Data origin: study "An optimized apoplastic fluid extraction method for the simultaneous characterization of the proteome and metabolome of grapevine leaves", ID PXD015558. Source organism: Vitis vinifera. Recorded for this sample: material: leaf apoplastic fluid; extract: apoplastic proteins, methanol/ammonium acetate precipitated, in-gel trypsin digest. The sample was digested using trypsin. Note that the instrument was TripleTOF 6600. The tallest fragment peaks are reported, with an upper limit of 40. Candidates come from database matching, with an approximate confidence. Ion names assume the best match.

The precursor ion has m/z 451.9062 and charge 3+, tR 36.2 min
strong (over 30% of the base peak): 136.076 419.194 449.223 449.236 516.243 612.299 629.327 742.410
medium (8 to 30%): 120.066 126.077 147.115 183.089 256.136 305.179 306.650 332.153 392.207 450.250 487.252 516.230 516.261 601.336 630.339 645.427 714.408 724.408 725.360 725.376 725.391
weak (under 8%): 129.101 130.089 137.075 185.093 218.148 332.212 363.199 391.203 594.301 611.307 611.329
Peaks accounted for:
147.115	y1 +K
218.148	y2 +A
305.179	y3 +S
392.207	y4 +S
449.236	y5 +G
612.299	y6 +Y
306.650	y6 2+
725.376	y7 +I
363.199	y7 2+
185.093	b2 +SP
256.136	b3 +A
419.194	b4 +Y
516.243	b5 +P
629.327	b6 +L
742.410	b7 +I
129.101	y1-H2O
130.089	y1-NH3
594.301	y6-H2O
611.329	b6-H2O
724.408	b7-H2O
391.203	a4
601.336	a6
714.408	a7
136.076	immonium Y
630.339	b6 iso1
Proposed peptides:
1. SPAYPLIYGSSAK (firm, 99%)
Mods: none
Elemental formula: C63H96N14O19
Cleavages seen: 11 of 12
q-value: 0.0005
Neutral mass: 1352.697 Da